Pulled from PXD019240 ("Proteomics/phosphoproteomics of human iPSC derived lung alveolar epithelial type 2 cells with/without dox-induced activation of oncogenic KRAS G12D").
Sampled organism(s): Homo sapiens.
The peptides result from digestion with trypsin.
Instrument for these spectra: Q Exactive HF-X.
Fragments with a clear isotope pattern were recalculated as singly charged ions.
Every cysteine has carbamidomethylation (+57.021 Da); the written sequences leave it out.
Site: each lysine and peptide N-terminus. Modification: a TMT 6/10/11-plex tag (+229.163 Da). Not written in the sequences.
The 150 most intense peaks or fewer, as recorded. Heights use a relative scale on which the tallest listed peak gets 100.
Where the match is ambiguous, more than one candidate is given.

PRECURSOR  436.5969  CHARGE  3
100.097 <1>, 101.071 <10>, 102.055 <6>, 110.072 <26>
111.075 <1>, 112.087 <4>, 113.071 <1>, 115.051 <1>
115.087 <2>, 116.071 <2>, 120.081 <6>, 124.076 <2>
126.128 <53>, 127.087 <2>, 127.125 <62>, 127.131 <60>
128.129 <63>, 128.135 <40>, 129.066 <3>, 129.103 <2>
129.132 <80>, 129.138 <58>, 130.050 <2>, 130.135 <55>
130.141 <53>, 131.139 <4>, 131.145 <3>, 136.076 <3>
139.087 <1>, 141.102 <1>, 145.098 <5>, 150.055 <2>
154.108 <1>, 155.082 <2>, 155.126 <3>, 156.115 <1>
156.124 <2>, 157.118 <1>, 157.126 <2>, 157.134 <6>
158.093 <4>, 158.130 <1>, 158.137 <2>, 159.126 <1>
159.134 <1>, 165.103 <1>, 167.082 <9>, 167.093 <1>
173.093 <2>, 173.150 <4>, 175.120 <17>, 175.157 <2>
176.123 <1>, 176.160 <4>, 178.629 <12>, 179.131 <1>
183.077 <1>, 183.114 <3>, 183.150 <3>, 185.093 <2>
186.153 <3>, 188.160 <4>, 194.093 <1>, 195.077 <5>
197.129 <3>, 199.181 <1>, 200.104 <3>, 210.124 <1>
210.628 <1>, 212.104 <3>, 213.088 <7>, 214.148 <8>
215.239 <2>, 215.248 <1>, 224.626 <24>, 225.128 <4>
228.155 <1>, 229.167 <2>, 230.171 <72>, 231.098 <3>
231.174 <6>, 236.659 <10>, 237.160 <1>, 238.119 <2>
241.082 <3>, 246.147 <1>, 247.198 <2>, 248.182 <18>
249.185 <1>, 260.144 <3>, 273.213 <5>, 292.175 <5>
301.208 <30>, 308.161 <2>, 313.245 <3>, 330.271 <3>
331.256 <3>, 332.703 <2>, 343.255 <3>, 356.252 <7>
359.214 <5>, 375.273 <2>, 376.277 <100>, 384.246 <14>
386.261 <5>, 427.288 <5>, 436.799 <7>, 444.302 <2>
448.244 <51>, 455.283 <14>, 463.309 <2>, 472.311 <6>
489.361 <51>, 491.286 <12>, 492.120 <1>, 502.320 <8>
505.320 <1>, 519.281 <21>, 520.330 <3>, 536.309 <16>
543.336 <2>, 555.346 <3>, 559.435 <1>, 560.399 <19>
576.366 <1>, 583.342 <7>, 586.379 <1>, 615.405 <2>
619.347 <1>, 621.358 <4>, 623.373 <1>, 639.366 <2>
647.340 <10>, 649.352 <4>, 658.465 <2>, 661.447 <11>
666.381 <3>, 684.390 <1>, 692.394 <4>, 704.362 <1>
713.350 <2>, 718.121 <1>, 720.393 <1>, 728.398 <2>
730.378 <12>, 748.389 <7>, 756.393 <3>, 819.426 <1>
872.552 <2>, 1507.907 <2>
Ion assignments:
m/z 376.277: y1 +K
m/z 489.361: y2 +I
m/z 560.399: y3 +A
m/z 661.447: y4 +T
m/z 301.208: b1 +A
m/z 448.244: b2 +M[+15.9949]
m/z 519.281: b3 +A
m/z 647.340: b4 +Q
m/z 748.389: b5 +T
m/z 819.426: b6 +A
m/z 384.246: b2-CH4SO
m/z 455.283: b3-CH4SO
m/z 583.342: b4-CH4SO
m/z 684.390: b5-CH4SO
m/z 730.378: b5-H2O
m/z 273.213: a1
m/z 491.286: a3
m/z 619.347: a4
m/z 720.393: a5
m/z 145.098: int. TA-CO
m/z 155.082: int. TA-H2O
m/z 173.093: int. TA
m/z 200.104: int. AQ
m/z 101.071: imm Q
m/z 230.171: cleaved tag
m/z 126.128: reporter ion
m/z 127.125: reporter ion
m/z 127.131: reporter ion
m/z 128.129: reporter ion
m/z 128.135: reporter ion
m/z 129.132: reporter ion
m/z 129.138: reporter ion
m/z 130.135: reporter ion
m/z 130.141: reporter ion
m/z 131.139: reporter ion
m/z 131.145: reporter ion
m/z 231.174: cleaved tag isotope
First choice: AM[+15.9949]AQTAIK (prob. 99%)
Mods: oxidation on M2
Chemical formula: C51[13C]8H104N12[15N]2O16S
Calculated monoisotopic mass: 1306.7685 Da
Error: +0.3 ppm
Intensity explained: 71%
Cleavages seen: 7 of 7
Protein: CUGBP Elav-like family member 1 (CELF1, Q92879)
Protein positions: 159-166
Protein's organism: Homo sapiens
Precursor neutral mass: 1306.769 Da
Residues the ladder does not order: none